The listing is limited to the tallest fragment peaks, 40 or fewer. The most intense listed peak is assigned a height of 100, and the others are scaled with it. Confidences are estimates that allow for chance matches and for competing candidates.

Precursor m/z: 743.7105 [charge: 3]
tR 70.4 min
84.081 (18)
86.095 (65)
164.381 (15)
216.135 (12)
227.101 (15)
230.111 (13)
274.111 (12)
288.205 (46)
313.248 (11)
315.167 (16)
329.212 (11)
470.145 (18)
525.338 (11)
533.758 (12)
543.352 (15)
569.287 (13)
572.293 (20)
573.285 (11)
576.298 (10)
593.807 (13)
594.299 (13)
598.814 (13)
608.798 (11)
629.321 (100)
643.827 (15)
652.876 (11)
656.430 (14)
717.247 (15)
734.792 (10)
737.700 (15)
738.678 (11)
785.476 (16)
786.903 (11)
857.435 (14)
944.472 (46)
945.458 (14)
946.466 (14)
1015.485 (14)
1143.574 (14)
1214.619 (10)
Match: KVTTILEENDAASDLPEDLR, firm, 99%
PTMs: none | Intensity explained: 64% | Organism: Haloferax mediterranei | Order taken from the database: K1-T3, T4-I5, E8-D10, D14-L15, P16-D18, L19-R20
Assignments:
  629.321 y5
  86.095 imm(L/I)
  944.472 y8
  288.205 y2
  572.293 b10++
  84.081 imm(K-NH3)
  315.167 y5++
  785.476 b7
  737.700 precursor-H2O+++
  227.101 int. PE
  543.352 b5
  656.430 b6
  857.435 y7
  1143.574 b10
  230.111 int. AAS
  598.814 b11-H2O++
  525.338 b5-H2O
  329.212 b3
  1214.619 b11

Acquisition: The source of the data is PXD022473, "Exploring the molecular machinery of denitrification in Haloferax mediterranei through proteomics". Sample: Haloferax mediterranei ATCC 33500. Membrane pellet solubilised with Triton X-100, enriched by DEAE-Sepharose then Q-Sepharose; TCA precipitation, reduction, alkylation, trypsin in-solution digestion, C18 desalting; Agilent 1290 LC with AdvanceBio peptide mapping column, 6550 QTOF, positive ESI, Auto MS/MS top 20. The sample: strain: R-4 (ATCC 33500); material: membrane fraction (detergent micelles); genotype: wild type; treatment: anaerobic with 50 mM nitrate (denitrifying); time: 6 days anaerobic incubation; medium: 20% salt water with 0.5% yeast extract; extract: Triton X-100 solubilised membrane proteins; method: reversed-phase peptide LC, positive ESI QTOF, Auto MS/MS. Digestion enzyme: trypsin. The spectra were recorded with CID fragmentation.